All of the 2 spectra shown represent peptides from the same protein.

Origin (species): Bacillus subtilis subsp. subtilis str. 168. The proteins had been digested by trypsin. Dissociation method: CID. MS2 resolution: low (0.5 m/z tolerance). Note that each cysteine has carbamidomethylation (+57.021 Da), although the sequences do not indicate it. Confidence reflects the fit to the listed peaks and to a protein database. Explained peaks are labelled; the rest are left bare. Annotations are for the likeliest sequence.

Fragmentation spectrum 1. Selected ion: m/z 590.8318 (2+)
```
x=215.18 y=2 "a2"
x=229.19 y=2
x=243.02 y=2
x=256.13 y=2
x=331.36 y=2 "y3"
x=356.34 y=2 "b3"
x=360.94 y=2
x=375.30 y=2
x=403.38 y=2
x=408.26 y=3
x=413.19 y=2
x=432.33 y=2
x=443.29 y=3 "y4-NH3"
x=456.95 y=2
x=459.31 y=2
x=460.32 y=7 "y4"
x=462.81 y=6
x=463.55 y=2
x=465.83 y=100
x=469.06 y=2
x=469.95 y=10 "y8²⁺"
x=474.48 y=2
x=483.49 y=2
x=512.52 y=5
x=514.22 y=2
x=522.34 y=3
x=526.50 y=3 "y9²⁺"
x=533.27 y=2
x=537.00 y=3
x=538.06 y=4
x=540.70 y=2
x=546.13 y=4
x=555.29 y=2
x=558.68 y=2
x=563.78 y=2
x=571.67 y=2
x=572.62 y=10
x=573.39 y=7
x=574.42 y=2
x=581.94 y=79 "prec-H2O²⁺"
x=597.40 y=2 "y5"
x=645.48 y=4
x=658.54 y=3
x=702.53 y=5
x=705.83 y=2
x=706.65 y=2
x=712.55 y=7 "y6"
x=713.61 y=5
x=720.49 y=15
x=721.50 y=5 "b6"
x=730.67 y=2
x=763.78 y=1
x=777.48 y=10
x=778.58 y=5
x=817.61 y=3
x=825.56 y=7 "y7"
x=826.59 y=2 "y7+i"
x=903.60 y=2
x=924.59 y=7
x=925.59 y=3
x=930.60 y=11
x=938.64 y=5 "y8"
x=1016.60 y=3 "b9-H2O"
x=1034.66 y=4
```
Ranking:
- ELLIDHEAIK: 99%

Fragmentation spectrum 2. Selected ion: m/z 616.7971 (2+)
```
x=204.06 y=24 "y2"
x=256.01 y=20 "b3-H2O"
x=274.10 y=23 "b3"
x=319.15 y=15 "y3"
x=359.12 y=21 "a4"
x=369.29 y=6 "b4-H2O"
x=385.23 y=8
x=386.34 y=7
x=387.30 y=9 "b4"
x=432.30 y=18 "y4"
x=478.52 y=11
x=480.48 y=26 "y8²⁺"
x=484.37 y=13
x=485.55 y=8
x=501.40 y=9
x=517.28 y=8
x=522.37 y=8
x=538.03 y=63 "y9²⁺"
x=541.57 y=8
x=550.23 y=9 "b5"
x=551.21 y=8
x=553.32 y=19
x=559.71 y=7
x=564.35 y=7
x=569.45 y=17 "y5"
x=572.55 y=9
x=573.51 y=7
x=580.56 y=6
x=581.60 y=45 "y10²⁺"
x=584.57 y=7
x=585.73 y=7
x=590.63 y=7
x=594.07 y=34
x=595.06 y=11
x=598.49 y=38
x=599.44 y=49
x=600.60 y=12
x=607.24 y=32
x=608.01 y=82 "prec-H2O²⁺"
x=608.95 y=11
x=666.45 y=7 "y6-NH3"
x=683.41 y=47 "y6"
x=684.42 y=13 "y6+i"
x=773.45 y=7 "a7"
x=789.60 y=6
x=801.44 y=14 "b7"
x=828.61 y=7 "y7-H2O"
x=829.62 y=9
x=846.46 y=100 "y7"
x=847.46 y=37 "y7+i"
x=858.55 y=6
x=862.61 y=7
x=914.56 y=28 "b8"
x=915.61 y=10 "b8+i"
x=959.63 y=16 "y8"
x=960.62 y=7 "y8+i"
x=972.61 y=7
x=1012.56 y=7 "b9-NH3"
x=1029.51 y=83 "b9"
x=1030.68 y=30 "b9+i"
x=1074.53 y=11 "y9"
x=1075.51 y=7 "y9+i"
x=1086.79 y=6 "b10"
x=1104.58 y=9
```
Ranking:
- ASDIYNHIDGK: 99%

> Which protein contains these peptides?
Uncharacterized protein YxbA (yxbA, P46325).

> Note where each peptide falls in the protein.
ASDIYNHIDGK (35-45), ELLIDHEAIK (75-84).

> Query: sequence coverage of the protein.
The peptides cover 21 of the 89 residues, i.e. 24%.